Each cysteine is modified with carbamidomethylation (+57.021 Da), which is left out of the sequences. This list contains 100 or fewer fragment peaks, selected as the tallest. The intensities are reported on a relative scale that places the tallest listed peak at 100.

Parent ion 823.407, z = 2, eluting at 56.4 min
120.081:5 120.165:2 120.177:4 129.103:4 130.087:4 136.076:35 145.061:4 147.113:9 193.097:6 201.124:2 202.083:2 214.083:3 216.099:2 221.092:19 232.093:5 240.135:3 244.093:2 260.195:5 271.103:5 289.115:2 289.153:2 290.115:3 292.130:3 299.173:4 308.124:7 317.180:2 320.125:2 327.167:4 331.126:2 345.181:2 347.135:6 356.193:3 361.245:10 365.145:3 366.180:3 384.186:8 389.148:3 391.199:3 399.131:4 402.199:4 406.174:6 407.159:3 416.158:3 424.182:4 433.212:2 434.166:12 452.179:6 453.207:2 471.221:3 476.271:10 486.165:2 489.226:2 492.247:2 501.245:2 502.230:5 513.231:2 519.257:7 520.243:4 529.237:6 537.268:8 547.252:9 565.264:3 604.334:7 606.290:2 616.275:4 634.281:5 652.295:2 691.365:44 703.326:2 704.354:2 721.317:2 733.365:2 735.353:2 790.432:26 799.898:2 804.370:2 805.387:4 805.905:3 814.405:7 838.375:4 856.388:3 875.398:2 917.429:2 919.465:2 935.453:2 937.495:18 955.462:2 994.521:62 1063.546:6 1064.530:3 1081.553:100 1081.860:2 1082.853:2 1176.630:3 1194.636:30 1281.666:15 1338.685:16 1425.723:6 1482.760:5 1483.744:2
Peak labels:
120.081 → imm F
129.103 → y1-18
130.087 → y1-17
136.076 → imm Y
145.061 → int(GS)
147.113 → y1
193.097 → a2
201.124 → int(SL)
202.083 → int(GSG)
214.083 → int(SGS-18)
216.099 → int(SQ)
221.092 → b2
232.093 → int(SGS)
244.093 → int(QD)
260.195 → y2
289.115 → int(GSGS)
290.115 → b3-18
292.130 → int(SGF)
308.124 → b3
331.126 → int(SQD)
347.135 → b4-18
361.245 → y3
365.145 → b4
391.199 → int(SGFV)
424.182 → a5
434.166 → b5-18
452.179 → b5
476.271 → y4
537.268 → a6
547.252 → b6-18
565.264 → b6
604.334 → y5
634.281 → b7-18
652.295 → b7
691.365 → y6
704.354 → y14-18(2+)
733.365 → y15-17(2+)
790.432 → y7
814.405 → prec-18(2+)
838.375 → b9-18
856.388 → b9
937.495 → y8
955.462 → b10
994.521 → y9
1063.546 → y10-18
1064.530 → y10-17
1081.553 → y10
1176.630 → y11-18
1194.636 → y11
1281.666 → y12
1338.685 → y13
1425.723 → y14
1482.760 → y15
Proposed peptides: {"YGSGSLSGFVSQDTLK": 0.99}
Calculated monoisotopic mass: 1644.7995 Da | Matched intensity: 80% | Bonds covered: 15 of 15 | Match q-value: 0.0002 | Protein match: saccharopepsin (AO090003000693, Q2UKS5) | Location: 145-160 | Protein's organism: Aspergillus oryzae | Precursor neutral mass: 1644.799 Da | Order not fixed by the main ion series: none

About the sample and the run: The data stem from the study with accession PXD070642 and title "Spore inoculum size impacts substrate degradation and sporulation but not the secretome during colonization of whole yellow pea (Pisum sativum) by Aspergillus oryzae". The study covers Lathyrus oleraceus and Aspergillus oryzae RIB40. Sample conditions: material: aqueous extract of colonized pea; time: 7 days; medium: whole yellow pea (solid-state fermentation). Enzyme used for proteolysis: trypsin. These spectra were measured on Orbitrap Exploris 480.